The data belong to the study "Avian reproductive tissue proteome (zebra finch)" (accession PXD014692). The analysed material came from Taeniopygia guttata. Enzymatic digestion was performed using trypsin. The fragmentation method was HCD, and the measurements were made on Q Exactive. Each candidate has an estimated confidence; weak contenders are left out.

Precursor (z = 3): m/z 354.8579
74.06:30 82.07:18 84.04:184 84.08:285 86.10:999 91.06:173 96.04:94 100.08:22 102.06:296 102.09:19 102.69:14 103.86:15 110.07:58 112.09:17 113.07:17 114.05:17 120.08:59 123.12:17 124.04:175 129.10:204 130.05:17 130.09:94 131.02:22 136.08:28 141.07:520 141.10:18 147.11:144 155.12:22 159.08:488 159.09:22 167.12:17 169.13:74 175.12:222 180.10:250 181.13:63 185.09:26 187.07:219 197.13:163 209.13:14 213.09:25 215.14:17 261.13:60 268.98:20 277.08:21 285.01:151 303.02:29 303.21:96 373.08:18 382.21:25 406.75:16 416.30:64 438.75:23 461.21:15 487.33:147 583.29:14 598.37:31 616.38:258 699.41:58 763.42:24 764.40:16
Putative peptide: GELM(ox)EAIKR [firm]
Modified residues: oxidation on M4 | Elemental formula: C44H79N13O15S | Theoretical neutral mass: 1061.5539 Da | Mass error: -1.9 ppm | Explained intensity: 57%
Explained peaks: 84.04 is imm. E-18, 84.08 is imm. K-17, 86.10 is imm. L/I, 102.06 is imm. E, 112.09 is imm. R-17, 159.08 is a2, 175.12 is y1, 187.07 is b2, 261.13 is int. LM(ox), 277.08 is int. M(ox)E, 303.21 is y2, 382.21 is y6(2+), 406.75 is y7-64(2+), 416.30 is y3, 438.75 is y7(2+), 461.21 is int. LM(ox)EA, 487.33 is y4, 598.37 is y5-18, 616.38 is y5, 699.41 is y6-64, 763.42 is y6